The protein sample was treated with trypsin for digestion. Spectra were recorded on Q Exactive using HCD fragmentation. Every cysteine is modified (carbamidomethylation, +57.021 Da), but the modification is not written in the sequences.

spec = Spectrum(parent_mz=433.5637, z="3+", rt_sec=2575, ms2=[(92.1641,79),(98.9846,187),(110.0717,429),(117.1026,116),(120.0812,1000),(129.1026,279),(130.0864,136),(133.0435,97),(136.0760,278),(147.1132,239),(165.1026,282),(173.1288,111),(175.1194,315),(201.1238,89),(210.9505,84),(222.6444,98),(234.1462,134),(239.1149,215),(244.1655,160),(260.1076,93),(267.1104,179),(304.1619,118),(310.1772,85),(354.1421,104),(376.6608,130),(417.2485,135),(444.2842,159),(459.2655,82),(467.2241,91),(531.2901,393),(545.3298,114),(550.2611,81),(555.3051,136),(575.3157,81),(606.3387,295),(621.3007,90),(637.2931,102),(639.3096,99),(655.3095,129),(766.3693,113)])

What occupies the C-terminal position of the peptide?
R = arginine.

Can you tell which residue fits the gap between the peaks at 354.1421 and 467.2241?
The step is 113.0820; leucine or isoleucine (L/I) has residue mass 113.0841 and matches it.

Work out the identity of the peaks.
y_1 +R at 175.1194; y_2 +E at 304.1619; y_3 +L at 417.2485; y_4 +N at 531.2901; b_2 +HE at 267.1104; b_3 +S at 354.1421; b_4 +L at 467.2241; b_6 +TS at 655.3095; b_5-H2O at 550.2611; b_6-H2O at 637.2931; a_2 at 239.1149; imm. H at 110.0717

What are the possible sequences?
HESLTSLNLER, probability 99%

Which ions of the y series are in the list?
y1, y2, y3 and y4.

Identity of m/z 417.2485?
m/z 417.2485 represents y_3, namely the last 3 residues (LER), charge 1+.

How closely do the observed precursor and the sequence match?
Referenced to the computed m/z of 433.5615, the error is +5.1 ppm.